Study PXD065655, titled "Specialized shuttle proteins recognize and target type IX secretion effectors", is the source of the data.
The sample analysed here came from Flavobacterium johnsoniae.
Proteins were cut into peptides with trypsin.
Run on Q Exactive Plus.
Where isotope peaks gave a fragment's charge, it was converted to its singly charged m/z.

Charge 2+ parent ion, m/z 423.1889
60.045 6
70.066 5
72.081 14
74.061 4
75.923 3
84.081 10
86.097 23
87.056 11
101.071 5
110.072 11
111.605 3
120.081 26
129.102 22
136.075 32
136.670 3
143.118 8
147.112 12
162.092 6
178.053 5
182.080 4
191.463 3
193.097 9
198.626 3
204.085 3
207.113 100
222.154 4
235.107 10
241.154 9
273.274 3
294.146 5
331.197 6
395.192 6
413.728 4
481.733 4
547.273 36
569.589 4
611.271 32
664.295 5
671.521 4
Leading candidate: SFSETM(+15.99)K, confident, 98%
Modified residues: oxidation on M6
Molecular formula: C35H56N8O14S
Calculated monoisotopic mass: 844.3637 Da
Matched intensity: 59%
Cleavages seen: 4 of 6
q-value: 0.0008
Observed mass: 844.363 Da
Assignments:
60.045  a1
74.061  immonium T
84.081  immonium K-NH3
120.081  immonium F
129.102  y1-H2O
147.112  y1
207.113  a2
235.107  b2
294.146  y2
331.197  y3-CH4SO
395.192  y3
547.273  y5-CH4SO
611.271  y5